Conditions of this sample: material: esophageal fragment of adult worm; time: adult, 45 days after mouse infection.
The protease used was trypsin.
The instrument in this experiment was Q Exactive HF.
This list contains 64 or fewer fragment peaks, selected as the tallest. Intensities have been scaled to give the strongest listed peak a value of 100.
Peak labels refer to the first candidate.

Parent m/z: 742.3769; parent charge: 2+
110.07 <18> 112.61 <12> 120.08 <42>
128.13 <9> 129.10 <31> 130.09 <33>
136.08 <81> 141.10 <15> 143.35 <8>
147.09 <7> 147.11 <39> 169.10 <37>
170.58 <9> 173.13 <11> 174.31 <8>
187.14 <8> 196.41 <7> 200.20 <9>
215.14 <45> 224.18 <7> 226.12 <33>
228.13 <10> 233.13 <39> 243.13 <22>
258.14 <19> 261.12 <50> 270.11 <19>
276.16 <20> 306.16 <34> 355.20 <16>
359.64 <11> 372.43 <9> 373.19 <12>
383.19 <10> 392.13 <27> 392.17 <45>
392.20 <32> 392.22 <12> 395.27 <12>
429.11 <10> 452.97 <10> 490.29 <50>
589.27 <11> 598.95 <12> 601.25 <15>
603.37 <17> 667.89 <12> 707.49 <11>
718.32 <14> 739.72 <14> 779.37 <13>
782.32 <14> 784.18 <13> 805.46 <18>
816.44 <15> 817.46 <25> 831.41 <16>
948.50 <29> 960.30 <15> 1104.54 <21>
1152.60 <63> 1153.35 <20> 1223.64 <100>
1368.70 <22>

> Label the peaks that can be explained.
147.11 = y1 +K, 276.16 = y2 +E, 490.29 = y4 +TI, 603.37 = y5 +I, 817.46 = y7 +DV, 948.50 = y8 +M, 1152.60 = y10 +GF, 1223.64 = y11 +A, 261.12 = b2 +YP, 782.32 = b7, 129.10 = y1-H2O, 130.09 = y1-NH3, 258.14 = y2-H2O, 233.13 = a2, 141.10 = int. PA-CO, 169.10 = int. PA, 187.14 = int. IT-CO, 215.14 = int. IT, 226.12 = int. PAG, 243.13 = int. IE, 373.19 = int. PAGF, 120.08 = F immonium, 136.08 = Y immonium

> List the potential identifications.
{"YPAGFMDVITIEK": "firm"}

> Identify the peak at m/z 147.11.
Assignment for m/z 147.11: y1, i.e. the last residue (K), charge 1+.

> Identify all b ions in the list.
b2 and b7.

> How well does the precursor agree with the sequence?
Calculation gives m/z 742.3787, hence an error of -2.4 ppm.